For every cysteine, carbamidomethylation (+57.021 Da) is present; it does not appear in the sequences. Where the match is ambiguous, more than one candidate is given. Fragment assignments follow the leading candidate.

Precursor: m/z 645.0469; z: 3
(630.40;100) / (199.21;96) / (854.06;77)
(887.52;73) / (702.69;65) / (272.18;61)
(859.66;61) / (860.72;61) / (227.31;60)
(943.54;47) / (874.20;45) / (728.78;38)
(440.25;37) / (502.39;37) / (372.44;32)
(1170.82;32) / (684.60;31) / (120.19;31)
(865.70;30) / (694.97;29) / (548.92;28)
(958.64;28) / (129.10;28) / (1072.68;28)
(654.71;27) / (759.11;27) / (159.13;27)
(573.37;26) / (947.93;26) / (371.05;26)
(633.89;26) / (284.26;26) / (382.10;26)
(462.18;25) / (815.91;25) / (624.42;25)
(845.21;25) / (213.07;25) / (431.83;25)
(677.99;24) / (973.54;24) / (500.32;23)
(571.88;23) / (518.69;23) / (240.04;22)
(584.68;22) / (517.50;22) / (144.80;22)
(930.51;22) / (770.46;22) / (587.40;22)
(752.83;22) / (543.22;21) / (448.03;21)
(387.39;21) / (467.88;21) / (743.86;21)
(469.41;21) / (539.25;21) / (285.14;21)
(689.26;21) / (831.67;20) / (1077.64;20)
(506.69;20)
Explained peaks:
* 387.39 = y3
* 502.39 = y4
* 573.37 = y5
* 630.40 = y6
* 372.44 = y7^2+
* 887.52 = y9
* 958.64 = y10
* 1170.82 = y12
* 654.71 = y13^2+
* 854.06 = y18^2+
* 227.31 = b2
* 284.26 = b3
* 431.83 = b9^2+
* 845.21 = y18-18^2+
* 199.21 = a2
Peptide: LIGSLAAHVLAGSLGADIVR
Match probability: 0.99
PTMs: none; Formula: C86H149N25O25; Calculated monoisotopic mass: 1932.1156 Da; Precursor mass error: +1.7 ppm; Share of listed intensity explained: 33%; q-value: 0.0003; Neutral mass: 1932.119 Da

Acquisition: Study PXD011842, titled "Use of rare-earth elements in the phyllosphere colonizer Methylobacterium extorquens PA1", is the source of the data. This sample is of Methylorubrum extorquens PA1 origin. The sample: strain: PA1; material: bacterial cells. Digestion of the proteins employed trypsin. Fragment spectra were generated by HCD and measured on Orbitrap Fusion. Fragment masses are of low resolution, good to about 0.5 m/z.